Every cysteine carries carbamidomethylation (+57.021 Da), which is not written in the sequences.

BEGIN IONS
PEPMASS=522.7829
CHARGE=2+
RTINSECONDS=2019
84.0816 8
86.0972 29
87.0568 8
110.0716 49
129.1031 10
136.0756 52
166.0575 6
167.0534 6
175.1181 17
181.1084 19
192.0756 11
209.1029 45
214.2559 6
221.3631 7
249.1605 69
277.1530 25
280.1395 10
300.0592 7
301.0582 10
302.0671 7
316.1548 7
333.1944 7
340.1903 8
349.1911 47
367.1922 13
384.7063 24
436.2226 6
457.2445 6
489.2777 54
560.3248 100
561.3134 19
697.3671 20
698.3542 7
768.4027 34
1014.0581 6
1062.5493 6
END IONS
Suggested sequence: YIAHAGVASR [very strong, 99%]
Explained intensity: 80%; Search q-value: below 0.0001; Organism: Streptococcus pneumoniae; Measured neutral mass: 1043.551 Da
Fragment annotation:
y1 175.1181
y3 333.1944
y5 489.2777
y6 560.3248
y7 697.3671
y7^2 349.1911
y8 768.4027
y8^2 384.7063
b2 277.1530
y7-H2O^2 340.1903
a2 249.1605
internal AH-CO 181.1084
internal AH 209.1029
internal AHA 280.1395
Imm-L/I 86.0972
Imm-H 110.0716
Imm-Y 136.0756

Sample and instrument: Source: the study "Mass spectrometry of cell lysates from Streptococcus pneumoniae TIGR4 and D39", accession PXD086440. Organisms in this study: Streptococcus pneumoniae TIGR4 and Streptococcus pneumoniae D39. Sample details: strain: TIGR4; genotype: wild type; material: cell lysate; extract: size-exclusion fractions 4-5, >10 kDa, SDS-PAGE band. The peptides result from digestion with trypsin. The spectra were recorded on Q Exactive HF.